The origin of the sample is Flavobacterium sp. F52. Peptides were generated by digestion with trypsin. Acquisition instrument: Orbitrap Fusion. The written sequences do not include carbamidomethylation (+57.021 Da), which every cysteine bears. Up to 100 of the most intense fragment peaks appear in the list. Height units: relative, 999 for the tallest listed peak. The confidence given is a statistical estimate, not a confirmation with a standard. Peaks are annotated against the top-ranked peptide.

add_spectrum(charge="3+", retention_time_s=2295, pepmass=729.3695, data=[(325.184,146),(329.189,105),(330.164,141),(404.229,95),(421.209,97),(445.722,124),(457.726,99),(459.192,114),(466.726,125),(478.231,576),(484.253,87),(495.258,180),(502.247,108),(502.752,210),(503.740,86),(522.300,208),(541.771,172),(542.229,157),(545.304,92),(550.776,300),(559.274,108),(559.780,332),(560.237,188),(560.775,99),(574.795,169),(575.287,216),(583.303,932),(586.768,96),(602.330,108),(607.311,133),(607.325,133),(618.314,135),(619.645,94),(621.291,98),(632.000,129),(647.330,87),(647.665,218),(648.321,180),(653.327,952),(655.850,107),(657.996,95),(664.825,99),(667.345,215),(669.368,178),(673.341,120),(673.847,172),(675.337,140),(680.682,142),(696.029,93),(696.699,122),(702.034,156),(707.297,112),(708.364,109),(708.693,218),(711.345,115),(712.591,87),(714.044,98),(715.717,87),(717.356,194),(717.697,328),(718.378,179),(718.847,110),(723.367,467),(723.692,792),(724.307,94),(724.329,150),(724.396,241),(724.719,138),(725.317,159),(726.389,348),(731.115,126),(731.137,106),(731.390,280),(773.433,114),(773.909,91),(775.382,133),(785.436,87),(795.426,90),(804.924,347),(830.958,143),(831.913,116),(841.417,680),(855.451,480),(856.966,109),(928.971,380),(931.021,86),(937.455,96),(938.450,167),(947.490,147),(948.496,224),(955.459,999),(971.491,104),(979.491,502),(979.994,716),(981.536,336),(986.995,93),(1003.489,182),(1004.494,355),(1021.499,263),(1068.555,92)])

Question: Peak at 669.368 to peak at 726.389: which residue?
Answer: With a residue mass of 57.021, glycine (G) matches the gap of 57.021.

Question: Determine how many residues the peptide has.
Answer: 19 residues.

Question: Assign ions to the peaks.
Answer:
325.18,internal-PIN
330.16,b3
404.23,y3-NH3
421.21,y7++
459.19,b4-H2O
466.73,b8-H2O++
478.23,y8++
495.26,internal-FTFV
502.25,b9-H2O++
522.30,y4
550.78,b10-H2O++
559.78,b10++
560.24,b5-H2O
574.80,y10-NH3++
583.30,y10++
607.31,b11-H2O++
619.65,y16+++
653.33,y17+++
664.83,b12-NH3++
667.35,y12++
669.37,y5
673.34,b12++
673.85,b12++ isotope
707.30,b6-H2O
723.37,precursor-H2O+++
723.69,precursor-NH3+++
725.32,b6
726.39,y6
731.39,y13++
804.92,y14++
841.42,y7
855.45,y15++
928.97,y16++
937.46,y8-H2O
947.49,y17-CH4SO++
955.46,y8
979.49,y17++
979.99,y17++ isotope
1003.49,b9-H2O
1021.50,b9
1068.56,y9

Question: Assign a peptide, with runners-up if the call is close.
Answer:
* EVTM(ox)TFKPAPINN(deam)GFTFVR (0.99)